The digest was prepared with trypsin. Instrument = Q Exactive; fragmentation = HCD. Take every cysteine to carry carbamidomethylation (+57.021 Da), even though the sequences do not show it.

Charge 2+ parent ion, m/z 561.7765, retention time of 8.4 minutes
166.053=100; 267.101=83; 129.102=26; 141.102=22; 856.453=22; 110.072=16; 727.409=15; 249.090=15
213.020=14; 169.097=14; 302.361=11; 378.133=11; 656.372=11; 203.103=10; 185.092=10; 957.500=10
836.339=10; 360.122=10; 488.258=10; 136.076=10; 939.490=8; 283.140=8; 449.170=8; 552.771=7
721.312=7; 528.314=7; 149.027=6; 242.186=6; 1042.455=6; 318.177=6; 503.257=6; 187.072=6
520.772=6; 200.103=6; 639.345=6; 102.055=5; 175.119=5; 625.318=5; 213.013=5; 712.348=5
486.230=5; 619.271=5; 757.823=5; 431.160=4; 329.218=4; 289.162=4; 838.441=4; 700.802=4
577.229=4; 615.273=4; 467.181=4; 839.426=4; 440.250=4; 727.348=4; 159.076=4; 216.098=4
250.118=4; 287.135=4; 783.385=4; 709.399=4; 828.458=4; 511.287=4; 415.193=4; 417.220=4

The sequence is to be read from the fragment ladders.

Since the precursor at m/z 561.7765 has charge 2+, its neutral mass is 1121.538 Da.

y series from the C-terminal end, starting value H2O + H+ (19.018):
y1 166.053: +147.035 = M(+15.99)
y2 267.101: +101.048 = T
y4 467.181: +200.080 = a gap, perhaps A + E
MH+ - last y ion: 655.36 = unidentified residues

b fragments, read from the N-terminus, starting with one proton (1.007):
b2 242.186: +241.179 = a gap, perhaps K + L/I
b3 329.218: +87.032 = S
b5 528.314: +199.096 = a gap, perhaps A + Q
b6 656.372: +128.058 = Q
b7 727.409: +71.037 = A
b8 856.453: +129.044 = E
b9 957.500: +101.047 = T
Whole peptide (MH+, less water) minus the last b ion: 147.04 = M(+15.99)

Combined: {241.179}S{199.096}QAETM[+15.9949]. These steps give only the mass of each gap.

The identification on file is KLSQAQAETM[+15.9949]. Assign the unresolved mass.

The gap of 241.179 is KL, calculated 241.179.
The gap of 199.096 is QA, calculated 199.096.
Calculated mass 1121.539 Da; observed 1121.538 Da.

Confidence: 0.99
Fragment matches: 102.055 imm. E, 166.053 y1, 200.103 QA internal, 203.103 y2-CH4SO, 216.098 SQ internal, 242.186 b2, 249.090 y2-H2O, 267.101 y2, 287.135 SQA internal, 329.218 b3, 378.133 y3-H2O, 415.193 SQAQ internal, 440.250 b4-NH3, 449.170 y4-H2O, 467.181 y4, 511.287 b5-NH3, 528.314 b5, 552.771 prec-H2O(2+), 577.229 y5-H2O, 639.345 b6-NH3, 656.372 b6, 709.399 b7-H2O, 727.409 b7, 828.458 a8, 838.441 b8-H2O, 839.426 b8-NH3, 856.453 b8, 939.490 b9-H2O, 957.500 b9